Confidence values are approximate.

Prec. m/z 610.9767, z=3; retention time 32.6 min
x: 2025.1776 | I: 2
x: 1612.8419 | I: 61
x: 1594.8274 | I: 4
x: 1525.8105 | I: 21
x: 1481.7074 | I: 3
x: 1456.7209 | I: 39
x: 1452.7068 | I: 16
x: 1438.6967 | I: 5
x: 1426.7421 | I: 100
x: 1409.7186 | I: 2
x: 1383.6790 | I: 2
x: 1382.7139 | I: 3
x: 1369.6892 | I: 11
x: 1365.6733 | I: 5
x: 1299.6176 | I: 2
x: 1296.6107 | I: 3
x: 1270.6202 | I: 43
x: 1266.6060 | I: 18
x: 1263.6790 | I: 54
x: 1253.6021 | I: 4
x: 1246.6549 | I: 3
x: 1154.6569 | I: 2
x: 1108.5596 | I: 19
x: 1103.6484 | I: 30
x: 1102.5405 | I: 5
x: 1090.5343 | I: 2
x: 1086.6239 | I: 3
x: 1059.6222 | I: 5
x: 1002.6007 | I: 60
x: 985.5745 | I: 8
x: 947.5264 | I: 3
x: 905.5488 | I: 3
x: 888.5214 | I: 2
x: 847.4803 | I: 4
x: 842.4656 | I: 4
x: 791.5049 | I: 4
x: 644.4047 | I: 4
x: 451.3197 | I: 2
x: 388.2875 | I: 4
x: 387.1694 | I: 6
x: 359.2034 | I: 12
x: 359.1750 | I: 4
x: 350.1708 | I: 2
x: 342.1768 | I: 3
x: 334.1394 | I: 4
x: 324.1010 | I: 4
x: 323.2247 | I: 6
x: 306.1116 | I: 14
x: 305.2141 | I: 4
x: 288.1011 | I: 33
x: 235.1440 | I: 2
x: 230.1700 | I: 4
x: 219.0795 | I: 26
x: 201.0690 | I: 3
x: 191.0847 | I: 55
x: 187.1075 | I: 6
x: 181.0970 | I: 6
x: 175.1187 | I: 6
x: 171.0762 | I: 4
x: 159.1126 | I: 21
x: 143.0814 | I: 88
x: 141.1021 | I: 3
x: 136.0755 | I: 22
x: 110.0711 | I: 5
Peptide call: SMSVYC[Carbamidomethyl]TPNK[TMTpro]PSR
How sure: almost certain, 99%
Next best: none in contention
Molecular formula: C71[13C]7H128N20[15N]2O24S2
Theoretical neutral mass: 1829.9089 Da
Mass error: -0.3 ppm
Intensity explained: 63%
Backbone bonds with an ion: 10 of 12
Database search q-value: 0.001
Annotation: immonium Y = 136.0755 | internal SV-CO = 159.1126 | y1+ = 175.1187 | internal SV = 187.1075 | a2+ = 191.0847 | b2-H2O+ = 201.0690 | b2+ = 219.0795 | b3-H2O+ = 288.1011 | tag ion = 305.2141 | b3+ = 306.1116 | internal YC[Carbamidomethyl] = 324.1010 | y3-NH3+ = 342.1768 | internal SVY = 350.1708 | y3+ = 359.2034 | b4-H2O+ = 387.1694 | internal PNK[TMTpro] = 644.4047 | y4+ = 791.5049 | y5-NH3+ = 888.5214 | y5+ = 905.5488 | y6-NH3+ = 985.5745 | y6+ = 1002.6007 | y7-NH3+ = 1086.6239 | y7+ = 1103.6484 | y8-NH3+ = 1246.6549 | y8+ = 1263.6790 | y9-NH3+ = 1409.7186 | y9+ = 1426.7421 | y10+ = 1525.8105 | y11-H2O+ = 1594.8274 | y11+ = 1612.8419

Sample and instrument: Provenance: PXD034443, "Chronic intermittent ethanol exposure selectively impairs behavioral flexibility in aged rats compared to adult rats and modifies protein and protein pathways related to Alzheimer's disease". The analysed material came from Rattus norvegicus. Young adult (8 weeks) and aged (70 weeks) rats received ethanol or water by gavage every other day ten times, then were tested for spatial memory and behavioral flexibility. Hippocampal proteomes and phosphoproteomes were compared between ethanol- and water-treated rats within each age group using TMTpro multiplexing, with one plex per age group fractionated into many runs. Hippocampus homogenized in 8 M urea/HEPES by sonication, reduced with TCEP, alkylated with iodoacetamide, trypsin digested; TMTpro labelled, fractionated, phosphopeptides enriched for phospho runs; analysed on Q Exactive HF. The sample: material: hippocampus; time: young adult (8 weeks old at start); tmt mix: ethanol gavage and water gavage rats; fraction: 24. Proteins were cut into peptides with trypsin. Run on Q Exactive HF.